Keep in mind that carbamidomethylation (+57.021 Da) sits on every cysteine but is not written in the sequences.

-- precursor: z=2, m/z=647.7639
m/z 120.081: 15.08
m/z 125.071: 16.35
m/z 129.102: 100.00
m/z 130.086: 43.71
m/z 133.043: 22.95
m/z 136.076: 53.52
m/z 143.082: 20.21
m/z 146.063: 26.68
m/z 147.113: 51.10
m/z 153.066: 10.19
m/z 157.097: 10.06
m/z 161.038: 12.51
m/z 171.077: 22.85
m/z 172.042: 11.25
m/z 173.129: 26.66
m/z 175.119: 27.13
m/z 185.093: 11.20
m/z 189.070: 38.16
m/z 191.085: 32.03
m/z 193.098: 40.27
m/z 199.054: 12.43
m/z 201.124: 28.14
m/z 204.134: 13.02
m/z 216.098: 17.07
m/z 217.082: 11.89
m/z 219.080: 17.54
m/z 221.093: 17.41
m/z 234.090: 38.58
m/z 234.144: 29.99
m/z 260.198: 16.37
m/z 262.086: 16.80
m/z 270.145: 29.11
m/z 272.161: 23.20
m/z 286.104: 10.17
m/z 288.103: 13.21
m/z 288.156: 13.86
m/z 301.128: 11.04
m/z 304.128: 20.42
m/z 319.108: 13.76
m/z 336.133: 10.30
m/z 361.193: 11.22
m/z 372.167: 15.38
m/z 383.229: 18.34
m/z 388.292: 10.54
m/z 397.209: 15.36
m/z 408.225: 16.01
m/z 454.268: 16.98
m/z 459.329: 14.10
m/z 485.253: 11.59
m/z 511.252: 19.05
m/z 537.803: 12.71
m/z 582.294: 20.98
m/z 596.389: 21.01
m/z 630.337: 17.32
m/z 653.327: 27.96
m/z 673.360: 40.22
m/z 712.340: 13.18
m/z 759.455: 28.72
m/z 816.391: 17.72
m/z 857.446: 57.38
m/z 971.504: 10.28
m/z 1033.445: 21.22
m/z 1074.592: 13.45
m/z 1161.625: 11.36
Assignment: CTGCYAANYSK (high, 99%)
PTMs: only the fixed ones | Calculated mass: 1293.5118 Da | Error: +1.1 ppm | Intensity explained: 35% | Cleavages seen: 9 of 10 | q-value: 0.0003 | Stretches of unproven order: C1-T2
Fragment annotation: 147.113 is y1 | 234.144 is y2 | 397.209 is y3 | 511.252 is y4 | 582.294 is y5 | 653.327 is y6 | 816.391 is y7 | 1033.445 is y9 | 262.086 is b2 | 319.108 is b3 | 129.102 is y1-H2O | 130.086 is y1-NH3 | 133.043 is a1 | 234.090 is a2 | 136.076 is imm Y

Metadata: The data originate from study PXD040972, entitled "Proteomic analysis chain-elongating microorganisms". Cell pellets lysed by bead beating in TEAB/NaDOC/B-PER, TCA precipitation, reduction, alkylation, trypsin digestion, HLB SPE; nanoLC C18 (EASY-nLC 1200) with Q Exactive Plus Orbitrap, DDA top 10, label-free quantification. Conditions of this sample: organism: Clostridium kluyveri-dominated enrichment culture; material: cell pellet; medium: mineral medium. Proteins were proteolysed with trypsin. Peptide fragmentation: HCD.